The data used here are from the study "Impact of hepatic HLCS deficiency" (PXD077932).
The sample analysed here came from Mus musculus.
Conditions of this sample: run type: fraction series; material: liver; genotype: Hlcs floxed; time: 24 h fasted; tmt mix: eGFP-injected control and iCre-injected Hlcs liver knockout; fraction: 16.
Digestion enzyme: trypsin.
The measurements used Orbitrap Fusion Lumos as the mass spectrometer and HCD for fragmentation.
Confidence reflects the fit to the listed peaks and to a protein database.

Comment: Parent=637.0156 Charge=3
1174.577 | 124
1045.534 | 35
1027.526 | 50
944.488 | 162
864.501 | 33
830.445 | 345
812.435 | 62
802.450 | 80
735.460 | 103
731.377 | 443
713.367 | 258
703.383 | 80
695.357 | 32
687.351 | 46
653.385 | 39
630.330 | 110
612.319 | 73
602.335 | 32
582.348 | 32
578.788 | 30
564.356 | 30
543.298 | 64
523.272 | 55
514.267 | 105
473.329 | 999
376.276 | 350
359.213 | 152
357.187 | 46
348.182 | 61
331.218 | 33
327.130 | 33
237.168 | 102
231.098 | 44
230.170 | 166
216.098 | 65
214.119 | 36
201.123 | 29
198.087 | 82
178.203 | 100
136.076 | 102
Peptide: [TMT6plex]-EPSSTVNTEVYPK[TMT6plex] (secure)
Elemental formula: C79[13C]8H139N17[15N]2O28
Mass error: +0.2 ppm
Intensity explained: 87%
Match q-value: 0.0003
Taxon: Mus musculus
Precursor neutral mass: 1908.025 Da
Order not shown by the fragments: P2-S3, V10-Y11
Marked peaks: {"y1": 376.28, "y2": 473.33, "y2++": 237.17, "y4": 735.46, "y5": 864.50, "b1": 359.21, "b3": 543.30, "b4": 630.33, "b5": 731.38, "b6": 830.45, "b7": 944.49, "b8": 1045.53, "b9": 1174.58, "b4-H2O": 612.32, "b5-H2O": 713.37, "b6-H2O": 812.44, "b8-H2O": 1027.53, "a1": 331.22, "a4": 602.34, "a5": 703.38, "a6": 802.45, "int. NT-H2O": 198.09, "int. TV": 201.12, "int. VN": 214.12, "int. NT": 216.10, "int. TE": 231.10, "imm(Y)": 136.08, "tag ion": 230.17}